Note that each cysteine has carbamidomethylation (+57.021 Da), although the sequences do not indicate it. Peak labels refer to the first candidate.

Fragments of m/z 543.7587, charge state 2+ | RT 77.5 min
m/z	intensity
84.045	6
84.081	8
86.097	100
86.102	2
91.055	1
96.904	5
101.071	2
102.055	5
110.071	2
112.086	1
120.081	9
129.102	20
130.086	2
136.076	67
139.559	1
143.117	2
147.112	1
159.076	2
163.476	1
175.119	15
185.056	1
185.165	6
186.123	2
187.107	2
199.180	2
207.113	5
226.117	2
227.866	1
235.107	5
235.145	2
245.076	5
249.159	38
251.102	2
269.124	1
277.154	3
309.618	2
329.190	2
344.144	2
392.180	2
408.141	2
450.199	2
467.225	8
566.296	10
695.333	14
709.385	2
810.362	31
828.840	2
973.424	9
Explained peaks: 175.119: y1 +R | 467.225: y3 +YE | 566.296: y4 +V | 695.333: y5 +E | 810.362: y6 +D | 973.424: y7 +Y | 277.154: b2 +IY | 392.180: b3 +D | 450.199: y3-17 | 249.159: a2 | 245.076: int(DE) | 344.144: int(DEV) | 408.141: int(YDE) | 84.045: E-18 immonium | 86.097: L/I immonium | 102.055: E immonium | 112.086: R-17 immonium | 136.076: Y immonium
Suggested sequence: IYDEVYER, probability 99%
Mods: none
Theoretical neutral mass: 1085.5029 Da
Backbone bonds with an ion: 6 of 7
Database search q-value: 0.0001

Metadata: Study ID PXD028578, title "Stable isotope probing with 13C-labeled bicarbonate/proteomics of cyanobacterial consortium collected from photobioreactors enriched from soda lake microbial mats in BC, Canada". Conditions of this sample: organism: cyanobacterial consortium (Candidatus Phormidium alkaliphilum with heterotrophic bacteria); material: cell pellet; treatment: 13C-bicarbonate (2% 13C); setting: stirred photobioreactor, 16:8 h light:dark. The proteins had been digested by trypsin. Spectra from Q Exactive, fragmentation method HCD.